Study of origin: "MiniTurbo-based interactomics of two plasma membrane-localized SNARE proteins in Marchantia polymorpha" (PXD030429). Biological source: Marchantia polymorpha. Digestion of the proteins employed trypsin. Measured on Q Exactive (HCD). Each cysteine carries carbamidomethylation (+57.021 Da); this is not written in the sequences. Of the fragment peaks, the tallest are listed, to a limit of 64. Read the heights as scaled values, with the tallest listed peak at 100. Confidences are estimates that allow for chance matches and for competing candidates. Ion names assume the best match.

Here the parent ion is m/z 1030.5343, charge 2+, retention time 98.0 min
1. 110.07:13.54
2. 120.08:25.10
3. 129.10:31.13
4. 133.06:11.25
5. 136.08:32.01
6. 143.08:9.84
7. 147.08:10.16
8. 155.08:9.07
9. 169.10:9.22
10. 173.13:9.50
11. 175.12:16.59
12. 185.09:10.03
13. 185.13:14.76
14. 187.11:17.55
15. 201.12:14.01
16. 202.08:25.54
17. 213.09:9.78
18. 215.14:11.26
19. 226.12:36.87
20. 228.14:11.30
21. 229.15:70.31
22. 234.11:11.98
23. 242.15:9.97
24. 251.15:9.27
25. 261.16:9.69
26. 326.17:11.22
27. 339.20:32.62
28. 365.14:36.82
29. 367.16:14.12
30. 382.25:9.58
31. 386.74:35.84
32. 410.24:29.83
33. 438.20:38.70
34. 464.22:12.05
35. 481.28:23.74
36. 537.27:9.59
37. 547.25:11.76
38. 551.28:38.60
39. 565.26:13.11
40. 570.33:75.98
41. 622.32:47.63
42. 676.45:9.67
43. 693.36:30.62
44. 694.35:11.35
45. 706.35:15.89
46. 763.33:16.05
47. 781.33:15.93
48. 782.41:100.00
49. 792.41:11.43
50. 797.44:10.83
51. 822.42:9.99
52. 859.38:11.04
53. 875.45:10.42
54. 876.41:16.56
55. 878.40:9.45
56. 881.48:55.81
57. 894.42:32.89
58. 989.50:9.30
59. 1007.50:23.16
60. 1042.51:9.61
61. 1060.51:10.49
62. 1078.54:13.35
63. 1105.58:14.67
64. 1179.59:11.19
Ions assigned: imm. Y (136.08) | y2-H2O (143.08) | b2 (202.08) | int. PGA (226.12) | int. GAL (242.15) | int. PGAL (339.20) | b3 (365.14) | int. PDPG (367.16) | int. PGALA (410.24) | int. PDPGA (438.20) | b4 (464.22) | int. PGALAA (481.28) | a5 (537.27) | b5-H2O (547.25) | int. PDPGAL (551.28) | b5 (565.26) | y7 (570.33) | b7-H2O (763.33) | b7 (781.33) | y9 (782.41) | b8-H2O (876.41) | y10 (881.48) | b8 (894.42) | b9-H2O (989.50) | b9 (1007.50) | b10 (1078.54) | b11 (1179.59)
Leading candidate: SNYVTSEILATVPDPGALAAA
Estimated confidence: 99%
Modifications: none
Molecular formula: C91H146N22O32
Calculated monoisotopic mass: 2059.0474 Da
Matched intensity: 56%
Cleavages seen: 11 of 20
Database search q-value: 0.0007
Precursor neutral mass: 2059.054 Da
Stretches of unproven order: S1-N2, S6-E7, P13-D14, P15-A21